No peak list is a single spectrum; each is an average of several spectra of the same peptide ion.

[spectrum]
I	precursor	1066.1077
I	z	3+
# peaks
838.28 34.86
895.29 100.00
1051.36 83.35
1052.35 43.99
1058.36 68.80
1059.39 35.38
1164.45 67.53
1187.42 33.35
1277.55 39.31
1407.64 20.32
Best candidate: TREGEGEYEILEEESEEEYGSSEDGSEK
Estimated probability: 90%
PTMs: none
Elemental formula: C130H194N32O62
Explained intensity: 96%
Bonds covered: 7 of 27
Order not fixed by the main ion series: T1-E9, E12-E17, S21-K28
Matched peaks: y8 838.28; y9 895.29; b9 1051.36; b9 isotope 1052.35; y10 1058.36; y10 isotope 1059.39; b10 1164.45; y11 1187.42; b11 1277.55

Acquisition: The sample was sourced from Zea mays. MS/MS fragmentation: HCD. MS2 resolution: low (0.5 m/z tolerance).